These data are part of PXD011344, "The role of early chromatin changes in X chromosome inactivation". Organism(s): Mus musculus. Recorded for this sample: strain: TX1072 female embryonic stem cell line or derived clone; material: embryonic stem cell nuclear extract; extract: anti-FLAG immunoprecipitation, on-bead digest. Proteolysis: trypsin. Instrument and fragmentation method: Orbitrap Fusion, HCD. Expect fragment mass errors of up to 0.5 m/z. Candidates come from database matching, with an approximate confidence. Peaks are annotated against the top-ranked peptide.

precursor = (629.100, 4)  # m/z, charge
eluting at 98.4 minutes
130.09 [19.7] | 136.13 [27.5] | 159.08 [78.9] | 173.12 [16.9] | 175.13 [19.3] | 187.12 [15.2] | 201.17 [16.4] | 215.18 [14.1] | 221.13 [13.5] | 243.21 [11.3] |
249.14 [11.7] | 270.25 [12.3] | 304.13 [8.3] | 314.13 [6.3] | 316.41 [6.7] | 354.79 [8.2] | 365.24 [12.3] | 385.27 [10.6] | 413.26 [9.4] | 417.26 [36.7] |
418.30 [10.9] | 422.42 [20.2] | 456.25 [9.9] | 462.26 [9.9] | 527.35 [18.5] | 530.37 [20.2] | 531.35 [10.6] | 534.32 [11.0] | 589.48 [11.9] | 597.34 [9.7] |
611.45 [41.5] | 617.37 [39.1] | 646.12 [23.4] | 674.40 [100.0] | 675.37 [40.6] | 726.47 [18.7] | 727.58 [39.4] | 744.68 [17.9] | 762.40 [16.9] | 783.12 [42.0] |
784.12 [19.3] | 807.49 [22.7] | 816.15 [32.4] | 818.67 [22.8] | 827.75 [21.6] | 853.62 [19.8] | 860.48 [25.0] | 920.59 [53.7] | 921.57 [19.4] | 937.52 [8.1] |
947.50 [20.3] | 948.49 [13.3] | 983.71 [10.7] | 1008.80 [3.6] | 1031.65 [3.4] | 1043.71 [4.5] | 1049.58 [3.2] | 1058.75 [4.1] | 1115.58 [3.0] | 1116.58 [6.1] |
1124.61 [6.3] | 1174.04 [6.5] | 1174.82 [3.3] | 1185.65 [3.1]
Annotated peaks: y1 +R = 175.13, y2 +E = 304.13, y3 +L = 417.26, y4 +I = 530.37, y5 +S = 617.37, y6 +G = 674.40, y7 +W = 860.48, y8 +S = 947.50, b2 +LR = 270.25, b4 2+ +PE = 249.14, b5 +D = 611.45, b6 2+ +P = 354.79, b7 +V = 807.49, b10 2+ +LKE = 589.48, b11 2+ +L = 646.12, b12 2+ +Y = 727.58, b14 2+ +LS = 827.75, y9-NH3 = 1043.71, b9-NH3 = 1031.65, b14-H2O 2+ = 818.67, b17-H2O 2+ = 983.71, b8 or b15 2+ = 920.59, Y immonium = 136.13, W immonium = 159.08, y3 isotope = 418.30, y6 isotope = 675.37, y8 isotope = 948.49
Proposed peptides:
- LRPEDPVLKELYLSWGSILER | near certain
Mods: none | Chemical formula: C116H185N29O33 | Theoretical neutral mass: 2512.3690 Da | Backbone bonds with an ion: 16 of 20 | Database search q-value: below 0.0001 | From protein: Gem-associated protein 5 (Gemin5, Q8BX17) | Protein positions: 1014-1034 | Protein's organism: Mus musculus | Observed mass: 2512.371 Da | Stretches of unproven order: L1-R2, P3-E4, L8-E10